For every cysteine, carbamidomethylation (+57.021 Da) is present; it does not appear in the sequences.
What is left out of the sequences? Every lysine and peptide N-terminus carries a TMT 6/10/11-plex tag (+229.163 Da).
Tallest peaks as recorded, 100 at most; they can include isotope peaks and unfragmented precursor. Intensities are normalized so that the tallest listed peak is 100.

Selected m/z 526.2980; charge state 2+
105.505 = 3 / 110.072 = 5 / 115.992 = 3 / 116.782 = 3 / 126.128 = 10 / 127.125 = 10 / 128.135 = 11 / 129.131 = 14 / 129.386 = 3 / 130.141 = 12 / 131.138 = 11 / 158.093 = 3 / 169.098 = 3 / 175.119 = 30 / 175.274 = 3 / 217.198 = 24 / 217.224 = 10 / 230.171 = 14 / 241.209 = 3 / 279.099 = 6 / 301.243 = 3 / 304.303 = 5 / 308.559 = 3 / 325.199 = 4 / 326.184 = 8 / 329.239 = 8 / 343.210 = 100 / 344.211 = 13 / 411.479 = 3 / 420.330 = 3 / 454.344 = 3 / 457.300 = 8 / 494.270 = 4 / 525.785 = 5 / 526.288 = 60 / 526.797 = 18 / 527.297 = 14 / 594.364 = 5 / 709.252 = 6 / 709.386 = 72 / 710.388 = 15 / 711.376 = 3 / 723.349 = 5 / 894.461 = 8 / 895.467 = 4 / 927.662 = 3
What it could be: {"VQHDPAR": "strong"}
Modified residues: only the fixed ones
Error: +3.9 ppm
Explained intensity: 64%
Bonds covered: 4 of 6
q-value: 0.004
Species: Rattus norvegicus
Annotation: y1 at 175.119; y3 at 343.210; y6 at 723.349; b1 at 329.239; b2 at 457.300; b4 at 709.386; y1-NH3 at 158.093; y3-H2O at 325.199; y3-NH3 at 326.184; a1 at 301.243; int. PA at 169.098; immonium H at 110.072; intact tag at 230.171; reporter ion at 126.128; reporter ion at 127.125; reporter ion at 128.135; reporter ion at 129.131; reporter ion at 130.141; reporter ion at 131.138; y3 13C at 344.211; b4 13C at 710.388

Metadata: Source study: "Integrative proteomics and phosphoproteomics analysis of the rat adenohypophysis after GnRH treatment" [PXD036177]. Derived from Rattus norvegicus. The sample: material: adenohypophysis; multiplexed conditions: negative control and GnRH (gonadorelin) treated. The digesting enzyme was trypsin. Fragmentation by HCD; spectra measured on Q Exactive HF.